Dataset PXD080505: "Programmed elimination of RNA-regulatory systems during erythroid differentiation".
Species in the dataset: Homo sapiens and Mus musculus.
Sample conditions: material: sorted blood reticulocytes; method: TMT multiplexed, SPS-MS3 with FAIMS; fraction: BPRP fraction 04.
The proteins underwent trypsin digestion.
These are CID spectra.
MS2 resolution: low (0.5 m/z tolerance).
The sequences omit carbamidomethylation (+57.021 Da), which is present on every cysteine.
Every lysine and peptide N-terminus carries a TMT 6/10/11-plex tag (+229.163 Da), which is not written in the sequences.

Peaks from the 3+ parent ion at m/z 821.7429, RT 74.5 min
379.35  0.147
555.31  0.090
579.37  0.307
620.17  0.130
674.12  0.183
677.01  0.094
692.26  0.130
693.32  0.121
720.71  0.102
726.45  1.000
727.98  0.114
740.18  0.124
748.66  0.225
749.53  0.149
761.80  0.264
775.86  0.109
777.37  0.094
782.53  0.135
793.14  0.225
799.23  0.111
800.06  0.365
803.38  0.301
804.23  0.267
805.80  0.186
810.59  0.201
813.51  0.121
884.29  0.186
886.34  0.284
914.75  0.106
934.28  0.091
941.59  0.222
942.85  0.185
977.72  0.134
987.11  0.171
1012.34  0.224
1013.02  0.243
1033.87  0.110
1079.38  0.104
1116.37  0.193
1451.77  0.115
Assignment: MHNSLEAPM[Oxidation]QNCIISIFGR
Confidence: 99%
Not ruled out: nothing close
Intensity explained: 39%
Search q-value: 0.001
Organism: Mus musculus
Identified fragments: 726.45 is y12²⁺, 579.37 is y5, 886.34 is b13²⁺, 761.80 is y13²⁺, 941.59 is b6, 805.80 is y7, 942.85 is b14²⁺, 379.35 is y3, 977.72 is b15-H2O²⁺, 1451.77 is y12, 934.28 is b14-H2O²⁺, 555.31 is b8²⁺